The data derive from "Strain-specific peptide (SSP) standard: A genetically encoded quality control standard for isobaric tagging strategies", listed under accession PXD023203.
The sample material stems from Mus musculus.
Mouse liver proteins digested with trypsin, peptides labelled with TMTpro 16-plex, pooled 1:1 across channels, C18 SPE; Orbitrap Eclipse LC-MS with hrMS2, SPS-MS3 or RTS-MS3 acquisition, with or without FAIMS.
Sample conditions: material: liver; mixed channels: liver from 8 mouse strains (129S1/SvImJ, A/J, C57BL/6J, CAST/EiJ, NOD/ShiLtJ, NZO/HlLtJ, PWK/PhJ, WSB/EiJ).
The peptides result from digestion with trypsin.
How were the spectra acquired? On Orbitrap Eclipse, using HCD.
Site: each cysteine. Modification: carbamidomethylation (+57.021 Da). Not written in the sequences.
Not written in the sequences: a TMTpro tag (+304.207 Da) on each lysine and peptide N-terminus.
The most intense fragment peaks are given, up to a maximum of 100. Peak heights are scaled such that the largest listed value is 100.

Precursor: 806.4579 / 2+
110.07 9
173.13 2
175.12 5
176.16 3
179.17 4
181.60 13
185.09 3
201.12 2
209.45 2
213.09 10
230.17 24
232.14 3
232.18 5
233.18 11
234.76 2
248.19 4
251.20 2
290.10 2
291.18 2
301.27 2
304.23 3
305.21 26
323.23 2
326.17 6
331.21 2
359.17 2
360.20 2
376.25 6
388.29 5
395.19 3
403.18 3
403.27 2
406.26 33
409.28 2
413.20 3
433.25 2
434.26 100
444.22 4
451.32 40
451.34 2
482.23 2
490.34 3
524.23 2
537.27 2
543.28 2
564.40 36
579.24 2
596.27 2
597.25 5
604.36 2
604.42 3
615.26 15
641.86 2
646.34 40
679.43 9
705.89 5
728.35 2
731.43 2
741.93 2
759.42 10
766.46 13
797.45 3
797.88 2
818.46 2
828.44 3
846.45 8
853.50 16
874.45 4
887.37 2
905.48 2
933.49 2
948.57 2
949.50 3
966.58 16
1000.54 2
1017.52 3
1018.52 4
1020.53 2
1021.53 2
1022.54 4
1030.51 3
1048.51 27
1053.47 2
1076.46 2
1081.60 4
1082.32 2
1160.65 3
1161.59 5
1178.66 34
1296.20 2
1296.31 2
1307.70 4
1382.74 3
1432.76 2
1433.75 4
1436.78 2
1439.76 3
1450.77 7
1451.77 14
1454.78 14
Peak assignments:
451.32	y1 +K
564.40	y2 +I
679.43	y3 +D
766.46	y4 +S
853.50	y5 +S
966.58	y6 +L
1081.60	y7 +D
1178.66	y8 +P
434.26	b1 +E
646.34	b3 +PD
759.42	b4 +L
846.45	b5 +S
933.49	b6 +S
1048.51	b7 +D
1161.59	b8 +I
948.57	y6-H2O
1160.65	y8-H2O
828.44	b5-H2O
1030.51	b7-H2O
406.26	a1
731.43	a4
818.46	a5
797.45	precursor-H2O²⁺
173.13	int. LS-CO
185.09	int. PD-CO
201.12	int. LS
213.09	int. PD
290.10	int. SSD
326.17	int. PDL
403.18	int. DLSS
413.20	int. PDLS
615.26	int. PDLSSD
305.21	tag ion
Possible sequences: {"EPDLSSDIK": "confident"}
Modifications: only the fixed ones | Molecular formula: C58[13C]14H120N12[15N]4O24 | Matched intensity: 66% | Backbone bonds with an ion: 8 of 8 | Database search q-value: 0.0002 | Neutral mass: 1610.901 Da